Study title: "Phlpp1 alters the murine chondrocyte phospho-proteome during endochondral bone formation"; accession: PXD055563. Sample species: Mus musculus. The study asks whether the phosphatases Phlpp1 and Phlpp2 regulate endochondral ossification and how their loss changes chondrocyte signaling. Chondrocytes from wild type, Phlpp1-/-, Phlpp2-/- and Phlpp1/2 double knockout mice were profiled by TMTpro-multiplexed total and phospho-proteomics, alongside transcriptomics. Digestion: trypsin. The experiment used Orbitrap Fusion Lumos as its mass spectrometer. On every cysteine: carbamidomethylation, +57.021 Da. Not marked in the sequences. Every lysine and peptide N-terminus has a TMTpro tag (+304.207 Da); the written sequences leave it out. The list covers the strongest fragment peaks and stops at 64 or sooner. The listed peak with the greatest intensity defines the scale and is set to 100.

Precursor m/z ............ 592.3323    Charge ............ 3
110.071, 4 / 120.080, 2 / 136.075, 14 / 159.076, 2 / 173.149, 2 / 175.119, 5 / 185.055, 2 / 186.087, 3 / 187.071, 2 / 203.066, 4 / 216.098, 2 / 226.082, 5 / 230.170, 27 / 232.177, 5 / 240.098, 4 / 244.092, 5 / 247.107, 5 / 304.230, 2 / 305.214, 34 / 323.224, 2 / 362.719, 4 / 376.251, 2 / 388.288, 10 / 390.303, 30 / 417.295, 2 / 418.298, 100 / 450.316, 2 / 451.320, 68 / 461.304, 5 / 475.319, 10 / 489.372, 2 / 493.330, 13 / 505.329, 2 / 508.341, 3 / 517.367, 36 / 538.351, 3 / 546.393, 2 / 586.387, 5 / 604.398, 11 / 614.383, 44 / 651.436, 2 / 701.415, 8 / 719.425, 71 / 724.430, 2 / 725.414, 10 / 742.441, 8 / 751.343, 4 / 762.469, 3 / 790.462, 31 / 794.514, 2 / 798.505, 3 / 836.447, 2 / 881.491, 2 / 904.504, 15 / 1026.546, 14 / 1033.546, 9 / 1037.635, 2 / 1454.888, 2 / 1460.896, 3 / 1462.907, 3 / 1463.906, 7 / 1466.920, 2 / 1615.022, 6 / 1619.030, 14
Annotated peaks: {"immonium Y": 136.075, "DA-CO internal": 159.076, "SD-H2O internal": 185.055, "AN internal": 186.087, "DA internal": 187.071, "SD internal": 203.066, "NE-CO internal": 216.098, "NE-H2O internal": 226.082, "NE internal": 244.092, "tag ion": 305.214, "a_1": 390.303, "b_1": 418.298, "y_1": 451.320, "a_2": 489.372, "b_2": 517.367, "b_3-H2O": 586.387, "b_3": 604.398, "y_2": 614.383, "b_4-H2O": 701.415, "b_4": 719.425, "y_3-H2O": 724.430, "y_3-NH3": 725.414, "y_3": 742.441, "a_5": 762.469, "b_5": 790.462, "b_6": 904.504, "b_7": 1033.546}
Call: LVSDANEQYK
Reliability: confident
Modified residues: only the fixed ones
Chemical formula: C66[13C]14H129N15[15N]4O25
Theoretical neutral mass: 1773.9758 Da
Precursor error: -0.4 ppm
Matched intensity: 74%
Cleavages seen: 9 of 9
Protein: Microtubule-actin cross-linking factor 1, isoforms 6/7 (Macf1, Q69ZZ9)
Location: 1566-1575
Residues whose order the peaks leave open: none